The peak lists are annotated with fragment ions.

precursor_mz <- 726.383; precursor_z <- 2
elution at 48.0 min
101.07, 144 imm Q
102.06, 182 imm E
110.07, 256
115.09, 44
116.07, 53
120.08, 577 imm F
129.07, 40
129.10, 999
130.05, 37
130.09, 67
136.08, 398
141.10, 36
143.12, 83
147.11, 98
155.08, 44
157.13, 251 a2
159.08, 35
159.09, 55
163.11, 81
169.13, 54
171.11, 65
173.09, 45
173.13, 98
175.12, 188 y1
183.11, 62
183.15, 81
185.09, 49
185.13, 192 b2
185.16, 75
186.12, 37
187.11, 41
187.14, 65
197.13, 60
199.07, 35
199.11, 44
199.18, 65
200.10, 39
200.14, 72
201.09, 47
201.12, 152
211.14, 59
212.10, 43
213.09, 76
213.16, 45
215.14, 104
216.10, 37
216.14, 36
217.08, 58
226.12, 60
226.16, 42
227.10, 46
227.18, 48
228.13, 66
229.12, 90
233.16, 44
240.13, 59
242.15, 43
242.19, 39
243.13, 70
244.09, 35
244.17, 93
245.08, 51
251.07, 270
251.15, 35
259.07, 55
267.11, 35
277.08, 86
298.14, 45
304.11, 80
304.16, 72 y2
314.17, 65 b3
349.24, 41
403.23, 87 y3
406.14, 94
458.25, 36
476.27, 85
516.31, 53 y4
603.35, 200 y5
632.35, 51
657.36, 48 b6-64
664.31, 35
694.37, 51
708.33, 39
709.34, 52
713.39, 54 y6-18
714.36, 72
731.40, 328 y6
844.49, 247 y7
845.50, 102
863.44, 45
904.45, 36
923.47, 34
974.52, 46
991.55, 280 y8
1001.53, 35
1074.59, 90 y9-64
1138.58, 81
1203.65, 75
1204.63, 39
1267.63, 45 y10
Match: ALEM(ox)FLQSLVER (prob. 99%)
Mods: oxidation on M4 | Monoisotopic mass: 1450.7490 Da | Share of listed intensity explained: 33% | Bonds covered: 10 of 11 | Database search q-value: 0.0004 | Order not fixed by the main ion series: A1-L2

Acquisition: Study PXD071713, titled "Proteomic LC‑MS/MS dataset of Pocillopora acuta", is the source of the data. Source species: Pocillopora acuta. Sample details: material: whole larvae (pool of 10); time: planula larva. Digestion was done with trypsin. MS2 spectra: HCD, acquired on Q Exactive HF.